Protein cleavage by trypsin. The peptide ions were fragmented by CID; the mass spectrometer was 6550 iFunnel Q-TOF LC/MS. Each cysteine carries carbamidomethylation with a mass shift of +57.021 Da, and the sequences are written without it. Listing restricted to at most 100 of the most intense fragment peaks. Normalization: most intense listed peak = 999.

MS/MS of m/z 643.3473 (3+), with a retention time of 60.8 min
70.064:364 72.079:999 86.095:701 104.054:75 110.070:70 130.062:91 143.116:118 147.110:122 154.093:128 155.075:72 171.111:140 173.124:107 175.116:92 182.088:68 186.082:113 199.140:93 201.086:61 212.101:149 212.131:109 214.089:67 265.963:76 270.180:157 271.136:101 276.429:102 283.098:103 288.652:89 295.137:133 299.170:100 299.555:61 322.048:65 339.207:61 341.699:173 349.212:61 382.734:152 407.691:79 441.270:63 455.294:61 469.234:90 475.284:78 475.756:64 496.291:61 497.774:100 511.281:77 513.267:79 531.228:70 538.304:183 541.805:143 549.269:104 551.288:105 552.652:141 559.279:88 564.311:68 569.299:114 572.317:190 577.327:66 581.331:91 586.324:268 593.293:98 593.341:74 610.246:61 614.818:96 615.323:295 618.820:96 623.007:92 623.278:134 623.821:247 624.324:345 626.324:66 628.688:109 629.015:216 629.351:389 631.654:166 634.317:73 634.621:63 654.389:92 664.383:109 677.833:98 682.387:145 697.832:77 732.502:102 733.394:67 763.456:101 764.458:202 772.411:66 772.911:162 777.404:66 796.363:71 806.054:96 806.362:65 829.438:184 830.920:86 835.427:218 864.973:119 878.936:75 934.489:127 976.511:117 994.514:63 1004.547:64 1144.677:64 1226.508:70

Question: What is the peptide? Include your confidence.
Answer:
#1 QAALGAGIPNTVVCTTINK (99%)

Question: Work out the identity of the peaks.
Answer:
70.06: imm P
72.08: imm V
86.10: imm L/I
147.11: y1
182.09: b2-H2O
271.14: b3
299.17: internal LGAG
475.28: y4
511.28: internal PNTVV
551.29: b7-H2O
569.30: b7
614.82: y11-H2O++
615.32: y11-NH3++
623.82: y11++
624.32: y11++ M+1
654.39: a8
664.38: b8-H2O
682.39: b8
772.91: y15++
829.44: y16++
835.43: y7
864.97: y17++
934.49: y8
976.51: b11-H2O
994.51: b11

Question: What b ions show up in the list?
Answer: b3, b7, b8 and b11.